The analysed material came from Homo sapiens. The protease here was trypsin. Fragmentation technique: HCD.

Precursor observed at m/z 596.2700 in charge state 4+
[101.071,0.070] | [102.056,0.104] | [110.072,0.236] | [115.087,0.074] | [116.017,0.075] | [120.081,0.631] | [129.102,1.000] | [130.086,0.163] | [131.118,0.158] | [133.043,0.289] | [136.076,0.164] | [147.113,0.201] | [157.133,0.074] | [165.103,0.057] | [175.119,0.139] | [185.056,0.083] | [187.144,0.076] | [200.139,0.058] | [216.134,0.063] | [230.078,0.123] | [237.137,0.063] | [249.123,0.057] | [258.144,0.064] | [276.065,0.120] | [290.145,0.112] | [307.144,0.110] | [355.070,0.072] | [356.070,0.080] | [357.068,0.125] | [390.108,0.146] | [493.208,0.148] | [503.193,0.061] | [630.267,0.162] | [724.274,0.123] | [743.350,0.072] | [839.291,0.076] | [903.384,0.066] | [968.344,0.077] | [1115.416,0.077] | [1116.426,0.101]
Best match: KKNPC(+57.02)NAEFQNFC(+57.02)IHGEC(+57.02)K via the M+1 peak
Confidence: medium
Annotation:
- b2 2+, 129.10
- F immonium, 120.08
- C(cam) immonium, 133.04
- H immonium, 110.07
- y1, 147.11
- y1-NH3, 130.09
- y5, 630.27
- y4, 493.21
- y2, 307.14
- E immonium, 102.06
- y6, 743.35
- Q immonium, 101.07
- y7, 903.38